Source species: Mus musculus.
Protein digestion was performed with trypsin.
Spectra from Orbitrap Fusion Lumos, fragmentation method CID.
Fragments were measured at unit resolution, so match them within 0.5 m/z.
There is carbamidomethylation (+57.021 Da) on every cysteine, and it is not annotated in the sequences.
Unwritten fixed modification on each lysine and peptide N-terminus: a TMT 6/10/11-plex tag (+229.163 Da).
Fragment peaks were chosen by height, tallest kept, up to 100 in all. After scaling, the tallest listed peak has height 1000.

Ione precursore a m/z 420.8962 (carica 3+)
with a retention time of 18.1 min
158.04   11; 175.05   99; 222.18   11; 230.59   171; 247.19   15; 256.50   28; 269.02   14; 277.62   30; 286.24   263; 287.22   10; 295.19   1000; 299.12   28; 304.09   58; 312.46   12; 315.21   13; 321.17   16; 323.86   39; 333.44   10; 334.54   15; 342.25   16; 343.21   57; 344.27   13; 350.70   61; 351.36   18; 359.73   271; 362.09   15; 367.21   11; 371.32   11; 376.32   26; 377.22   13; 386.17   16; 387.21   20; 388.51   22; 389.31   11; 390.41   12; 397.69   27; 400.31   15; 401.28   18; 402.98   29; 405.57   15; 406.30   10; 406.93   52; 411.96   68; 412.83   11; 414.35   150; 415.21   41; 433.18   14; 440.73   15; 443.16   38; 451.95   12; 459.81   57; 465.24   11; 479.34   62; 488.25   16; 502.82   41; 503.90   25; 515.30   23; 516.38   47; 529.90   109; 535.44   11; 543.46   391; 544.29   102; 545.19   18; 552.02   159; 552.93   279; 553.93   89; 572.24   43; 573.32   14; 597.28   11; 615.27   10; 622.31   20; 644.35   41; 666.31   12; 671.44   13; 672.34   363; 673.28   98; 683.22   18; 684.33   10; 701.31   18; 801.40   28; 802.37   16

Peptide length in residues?
Length: 8 residues.

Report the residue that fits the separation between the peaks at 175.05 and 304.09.
A difference of 129.04 is observed; it matches glutamate (E), residue mass 129.04.

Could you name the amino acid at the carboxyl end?
R (arginine).

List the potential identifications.
LAEEERER, probability 99%

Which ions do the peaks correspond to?
- 175.05: y1
- 230.59: y3 2+
- 286.24: y4-H2O 2+ or y2-H2O
- 295.19: y4 2+
- 304.09: y2
- 343.21: b1
- 359.73: y5 2+
- 414.35: b2
- 415.21: b2 13C
- 443.16: y3-NH3
- 459.81: y7 2+
- 479.34: b6 2+
- 515.30: a3
- 543.46: b7 2+ or b3
- 572.24: y4-NH3
- 573.32: y4-NH3 13C
- 672.34: b4
- 673.28: b4 13C
- 801.40: b5
- 802.37: b5 13C